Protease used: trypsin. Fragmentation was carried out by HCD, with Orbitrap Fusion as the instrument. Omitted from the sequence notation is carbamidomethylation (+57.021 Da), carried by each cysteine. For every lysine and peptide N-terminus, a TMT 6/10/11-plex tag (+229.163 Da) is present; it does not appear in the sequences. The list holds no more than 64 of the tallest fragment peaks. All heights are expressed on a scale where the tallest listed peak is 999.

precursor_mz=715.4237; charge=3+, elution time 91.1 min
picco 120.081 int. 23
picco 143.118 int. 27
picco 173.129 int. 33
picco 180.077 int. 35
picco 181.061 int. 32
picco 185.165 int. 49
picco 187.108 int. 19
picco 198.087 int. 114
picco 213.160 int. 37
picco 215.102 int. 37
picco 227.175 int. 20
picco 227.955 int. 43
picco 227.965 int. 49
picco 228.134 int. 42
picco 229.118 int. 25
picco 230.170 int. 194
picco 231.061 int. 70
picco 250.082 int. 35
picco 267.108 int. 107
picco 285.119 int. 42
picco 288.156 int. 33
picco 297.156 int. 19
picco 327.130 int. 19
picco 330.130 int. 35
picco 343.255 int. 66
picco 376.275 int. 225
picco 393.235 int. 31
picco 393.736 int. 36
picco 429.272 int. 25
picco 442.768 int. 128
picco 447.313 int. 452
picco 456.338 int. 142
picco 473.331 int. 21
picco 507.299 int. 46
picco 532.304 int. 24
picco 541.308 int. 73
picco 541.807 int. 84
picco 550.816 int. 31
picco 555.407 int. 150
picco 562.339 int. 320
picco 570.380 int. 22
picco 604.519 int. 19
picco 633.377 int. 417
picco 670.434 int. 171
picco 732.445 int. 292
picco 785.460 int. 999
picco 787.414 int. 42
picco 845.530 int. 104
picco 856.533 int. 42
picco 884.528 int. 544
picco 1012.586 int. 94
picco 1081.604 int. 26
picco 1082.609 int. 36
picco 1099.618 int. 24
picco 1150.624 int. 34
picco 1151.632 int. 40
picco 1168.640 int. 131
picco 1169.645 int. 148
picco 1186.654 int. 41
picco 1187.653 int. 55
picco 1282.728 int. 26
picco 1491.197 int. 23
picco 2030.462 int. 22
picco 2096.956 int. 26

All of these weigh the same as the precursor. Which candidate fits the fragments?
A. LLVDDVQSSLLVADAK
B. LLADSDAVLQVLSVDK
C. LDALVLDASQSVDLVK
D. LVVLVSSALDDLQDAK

A, which is LLVDDVQSSLLVADAK. Tally of matched b and y ions: 15 for A, 3 for B, 2 for C and 4 for D.

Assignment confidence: 99%
Marked peaks:
y1 376.275
y2 447.313
y3 562.339
y4 633.377
y5 732.445
y6 845.530
b1 343.255
b2 456.338
b3 555.407
b4 670.434
b5 785.460
b6 884.528
b7 1012.586
b8 1099.618
b9 1186.654
b8-18 1081.604
b9-18 1168.640
a6 856.533
int LV-28 185.165
int VD-28 187.108
int LV 213.160
int VD 215.102
int LL 227.175
int VQ 228.134
int DD 231.061
int SSL 288.156
int VDD 330.130
tag ion 230.170
b9-18 13C 1169.645
b9 13C 1187.653